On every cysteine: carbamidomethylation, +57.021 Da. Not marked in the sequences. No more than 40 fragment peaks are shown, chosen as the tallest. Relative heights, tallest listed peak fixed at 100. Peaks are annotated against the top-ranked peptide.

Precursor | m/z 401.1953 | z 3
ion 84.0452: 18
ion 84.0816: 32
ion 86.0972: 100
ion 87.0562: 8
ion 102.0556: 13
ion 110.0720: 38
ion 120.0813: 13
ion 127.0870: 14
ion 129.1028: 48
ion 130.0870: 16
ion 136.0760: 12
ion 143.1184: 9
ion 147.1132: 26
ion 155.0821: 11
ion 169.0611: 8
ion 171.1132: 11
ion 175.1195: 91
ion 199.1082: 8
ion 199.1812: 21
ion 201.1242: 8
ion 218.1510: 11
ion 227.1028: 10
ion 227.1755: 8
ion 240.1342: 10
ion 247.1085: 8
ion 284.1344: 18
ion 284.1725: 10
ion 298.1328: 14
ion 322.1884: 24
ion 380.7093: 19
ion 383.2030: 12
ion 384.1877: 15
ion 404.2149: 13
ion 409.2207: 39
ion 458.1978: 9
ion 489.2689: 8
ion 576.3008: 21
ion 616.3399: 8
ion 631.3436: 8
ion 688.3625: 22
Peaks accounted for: 175.1195 is y1 +R; 322.1884 is y2 +F; 458.1978 is b4; 298.1328 is b5 2+ +H; 110.0720 is immonium H; 120.0813 is immonium F
Peptide: DRDAHAVDFR [very likely]
Mods: none; Calculated mass: 1200.5636 Da; Matched intensity: 24%; Backbone bonds with an ion: 4 of 9; Protein match: RNA-binding protein 6 (RBM6, P78332); Location: 157-166; Taxon: Homo sapiens; Observed mass: 1200.564 Da

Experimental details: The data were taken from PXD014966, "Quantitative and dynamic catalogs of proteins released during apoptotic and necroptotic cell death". This one is from Homo sapiens. Conditions of this sample: time: 1 h; method: label-free. The proteins were cleaved with trypsin. MS/MS fragmentation: HCD.